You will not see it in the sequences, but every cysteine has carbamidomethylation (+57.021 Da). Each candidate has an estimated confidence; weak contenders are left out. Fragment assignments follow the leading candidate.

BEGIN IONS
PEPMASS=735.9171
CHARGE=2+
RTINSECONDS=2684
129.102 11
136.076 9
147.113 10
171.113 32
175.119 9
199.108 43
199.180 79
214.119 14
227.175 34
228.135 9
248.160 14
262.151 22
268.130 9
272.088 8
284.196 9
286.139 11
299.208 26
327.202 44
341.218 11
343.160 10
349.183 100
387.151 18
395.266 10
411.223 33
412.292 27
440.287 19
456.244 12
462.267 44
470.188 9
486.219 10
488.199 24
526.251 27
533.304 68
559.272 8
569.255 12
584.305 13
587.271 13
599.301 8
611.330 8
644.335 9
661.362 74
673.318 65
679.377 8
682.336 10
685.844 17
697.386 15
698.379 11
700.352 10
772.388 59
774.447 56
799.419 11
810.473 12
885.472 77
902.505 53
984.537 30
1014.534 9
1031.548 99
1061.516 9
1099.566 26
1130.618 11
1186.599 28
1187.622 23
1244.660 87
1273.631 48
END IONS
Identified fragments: 175.119 [y1], 262.151 [y2], 349.183 [y3], 462.267 [y4], 533.304 [y5], 661.362 [y6], 774.447 [y7], 902.505 [y8], 1031.548 [y9], 1130.618 [y10], 1244.660 [y12], 679.377 [y13^2], 227.175 [b2], 284.196 [b3], 341.218 [b4], 440.287 [b5], 697.386 [b7], 810.473 [b8], 644.335 [y6-NH3], 885.472 [y8-NH3], 199.180 [a2], 412.292 [a5], 171.113 [int LG], 214.119 [int GGV], 228.135 [int LGG], 268.130 [int GVE-H2O], 286.139 [int GVE], 327.202 [int LGGV], 343.160 [int GGVE]
Assignment: ILGGVEQLQALSSR
Confidence: 99%
Modifications: none
Elemental formula: C63H111N19O21
Precursor mass error: -0.4 ppm
Bond coverage: 13 of 13
Protein match: Connector enhancer of kinase suppressor of ras 1 (CNKSR1, Q969H4)
Location: 60-73
Precursor neutral mass: 1469.820 Da

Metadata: The sample under study is from Homo sapiens. The spectra were recorded with HCD fragmentation.